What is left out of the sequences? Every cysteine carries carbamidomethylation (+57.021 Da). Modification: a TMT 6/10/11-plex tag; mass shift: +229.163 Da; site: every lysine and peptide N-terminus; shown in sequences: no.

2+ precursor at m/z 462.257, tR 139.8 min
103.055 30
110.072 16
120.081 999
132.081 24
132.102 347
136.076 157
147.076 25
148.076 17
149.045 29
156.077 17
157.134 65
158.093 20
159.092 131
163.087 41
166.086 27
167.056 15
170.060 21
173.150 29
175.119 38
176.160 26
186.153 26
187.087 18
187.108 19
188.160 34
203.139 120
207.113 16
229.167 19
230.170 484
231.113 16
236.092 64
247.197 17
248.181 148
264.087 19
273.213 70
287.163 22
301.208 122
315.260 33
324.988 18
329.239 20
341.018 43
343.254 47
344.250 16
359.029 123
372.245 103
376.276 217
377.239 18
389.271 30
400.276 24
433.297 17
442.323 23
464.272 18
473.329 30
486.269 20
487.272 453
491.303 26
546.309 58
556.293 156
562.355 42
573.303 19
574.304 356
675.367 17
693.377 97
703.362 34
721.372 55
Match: AADSFAL
Confidence in the match: 95%
Mods: only the fixed ones
Calculated mass: 922.4963 Da
Share of listed intensity explained: 64%
Bond coverage: 6 of 6
Neutral mass: 922.499 Da
Residues the ladder does not order: none
Ion assignments: 120.08 imm. F, 132.10 y1, 203.14 y2, 230.17 cleaved tag, 273.21 a1, 301.21 b1, 344.25 a2, 372.25 b2, 487.27 b3, 546.31 a4, 556.29 b4-H2O, 574.30 b4, 693.38 a5, 703.36 b5-H2O, 721.37 b5

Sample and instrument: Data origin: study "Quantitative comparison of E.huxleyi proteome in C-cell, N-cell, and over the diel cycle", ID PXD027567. The material is from Emiliania huxleyi. The protein sample was treated with trypsin for digestion. Instrument: Q Exactive HF; fragmentation: HCD.